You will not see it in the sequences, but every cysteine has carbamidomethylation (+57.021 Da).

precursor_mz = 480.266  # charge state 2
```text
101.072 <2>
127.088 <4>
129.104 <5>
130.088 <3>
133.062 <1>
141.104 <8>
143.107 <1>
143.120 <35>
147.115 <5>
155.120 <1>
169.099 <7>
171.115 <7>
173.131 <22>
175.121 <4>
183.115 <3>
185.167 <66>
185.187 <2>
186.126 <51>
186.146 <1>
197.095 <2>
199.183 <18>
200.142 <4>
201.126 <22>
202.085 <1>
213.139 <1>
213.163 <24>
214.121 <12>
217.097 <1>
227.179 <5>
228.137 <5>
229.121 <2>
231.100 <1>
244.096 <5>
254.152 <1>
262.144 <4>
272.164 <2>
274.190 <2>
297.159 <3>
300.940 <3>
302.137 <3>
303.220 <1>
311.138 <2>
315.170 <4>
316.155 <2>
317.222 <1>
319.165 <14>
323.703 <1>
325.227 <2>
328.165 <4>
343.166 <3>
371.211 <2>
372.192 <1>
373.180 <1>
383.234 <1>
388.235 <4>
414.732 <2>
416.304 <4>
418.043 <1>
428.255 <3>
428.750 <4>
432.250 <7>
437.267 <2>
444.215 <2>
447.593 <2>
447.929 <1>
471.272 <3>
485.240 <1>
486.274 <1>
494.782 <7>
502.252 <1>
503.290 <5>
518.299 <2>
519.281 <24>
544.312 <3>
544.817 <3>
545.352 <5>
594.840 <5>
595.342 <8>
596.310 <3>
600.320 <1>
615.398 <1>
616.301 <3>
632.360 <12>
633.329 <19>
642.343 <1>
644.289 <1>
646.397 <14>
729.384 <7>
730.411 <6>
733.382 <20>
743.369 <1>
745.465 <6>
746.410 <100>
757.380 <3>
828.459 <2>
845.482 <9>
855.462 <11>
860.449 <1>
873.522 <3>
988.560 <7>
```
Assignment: NVNIMNVR
Match confidence: firm, 99%
Competing matches: -
Mods: none | Theoretical neutral mass: 958.5018 Da | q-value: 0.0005 | Precursor neutral mass: 958.517 Da | Residues whose order the peaks leave open: none
Peak annotations: 175.121 (y1), 186.126 (a2), 197.095 (b2-NH3), 214.121 (b2), 274.190 (y2), 311.138 (b3-NH3), 328.165 (b3), 371.211 (y3-NH3), 388.235 (y3), 414.732 (y7-NH3++), 502.252 (y4-NH3), 519.281 (y4), 632.360 (y5), 729.384 (y6-NH3), 746.410 (y6), 828.459 (y7-NH3), 845.482 (y7)
Likely interfering peptide: LLTEALGDK/2 at m/z 480.28, with 147.115 (y1), 227.179 (b2), 262.144 (y2), 319.165 (y3), 432.250 (y4), 503.290 (y5), 733.382 (y7)

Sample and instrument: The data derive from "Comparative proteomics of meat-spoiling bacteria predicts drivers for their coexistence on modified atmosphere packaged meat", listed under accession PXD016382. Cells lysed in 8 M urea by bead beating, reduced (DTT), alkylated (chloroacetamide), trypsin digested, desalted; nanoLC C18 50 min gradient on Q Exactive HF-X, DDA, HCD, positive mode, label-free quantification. Sample conditions: material: bacterial cells; medium: meat simulation medium; time: exponential growth phase. The sample was digested using trypsin. The mass spectrometer used was Q Exactive HF-X, with HCD as the fragmentation method.